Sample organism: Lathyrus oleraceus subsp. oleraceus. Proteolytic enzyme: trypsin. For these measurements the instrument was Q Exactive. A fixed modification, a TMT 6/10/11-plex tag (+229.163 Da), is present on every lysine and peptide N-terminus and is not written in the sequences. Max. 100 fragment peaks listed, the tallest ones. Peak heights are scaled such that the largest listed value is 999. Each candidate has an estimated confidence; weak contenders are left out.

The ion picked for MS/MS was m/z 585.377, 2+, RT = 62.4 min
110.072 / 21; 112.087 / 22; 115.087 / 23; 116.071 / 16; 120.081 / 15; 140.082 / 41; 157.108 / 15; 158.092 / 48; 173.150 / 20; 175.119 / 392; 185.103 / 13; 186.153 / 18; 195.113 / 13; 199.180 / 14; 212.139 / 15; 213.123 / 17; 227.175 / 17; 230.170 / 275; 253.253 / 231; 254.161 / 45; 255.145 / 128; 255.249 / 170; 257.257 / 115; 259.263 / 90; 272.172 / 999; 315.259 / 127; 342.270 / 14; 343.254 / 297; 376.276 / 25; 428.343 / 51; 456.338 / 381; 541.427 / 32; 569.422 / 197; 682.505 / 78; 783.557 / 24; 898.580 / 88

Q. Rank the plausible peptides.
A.
1. LLILTDPR, confident, 99%

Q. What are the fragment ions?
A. 175.12 (y1), 272.17 (y2), 343.25 (b1), 456.34 (b2), 569.42 (b3), 682.51 (b4), 783.56 (b5), 898.58 (b6), 157.11 (y1-H2O), 158.09 (y1-NH3), 254.16 (y2-H2O), 255.15 (y2-NH3), 315.26 (a1), 428.34 (a2), 541.43 (a3), 199.18 (int(LI-CO)), 227.18 (int(LI)), 112.09 (Imm-R-NH3), 230.17 (intact tag)